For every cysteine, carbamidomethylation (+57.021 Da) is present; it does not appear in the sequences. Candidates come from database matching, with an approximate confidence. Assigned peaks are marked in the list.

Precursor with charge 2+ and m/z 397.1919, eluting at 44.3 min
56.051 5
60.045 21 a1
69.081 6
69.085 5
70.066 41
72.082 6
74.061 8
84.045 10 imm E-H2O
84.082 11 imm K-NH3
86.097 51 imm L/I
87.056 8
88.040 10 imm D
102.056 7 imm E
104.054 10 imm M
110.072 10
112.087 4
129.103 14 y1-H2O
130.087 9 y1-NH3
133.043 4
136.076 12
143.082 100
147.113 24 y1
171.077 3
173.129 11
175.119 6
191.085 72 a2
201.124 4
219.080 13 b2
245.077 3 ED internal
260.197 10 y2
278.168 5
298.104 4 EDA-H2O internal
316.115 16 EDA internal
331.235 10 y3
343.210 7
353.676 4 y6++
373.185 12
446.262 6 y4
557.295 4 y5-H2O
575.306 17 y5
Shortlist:
1. SMEDALK - 0.99
Chemical formula: C32H56N8O13S
Monoisotopic mass: 792.3688 Da
Mass error: +0.6 ppm
Intensity explained: 56%
Bonds covered: 6 of 6
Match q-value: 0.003
Protein match: Carbamoyl-phosphate synthase [ammonia], mitochondrial (Cps1, Q8C196)
Position in protein: 569-575
Species: Mus musculus
Measured neutral mass: 792.369 Da
Specificity: one end was not made by the enzyme

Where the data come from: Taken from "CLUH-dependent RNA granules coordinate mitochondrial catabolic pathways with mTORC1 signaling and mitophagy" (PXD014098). Source organism: Mus musculus. Sample conditions: material: primary hepatocytes; genotype: liver-specific Cluh knockout. enzyme=trypsin. Instrument used: Q Exactive. Fragmentation used: HCD.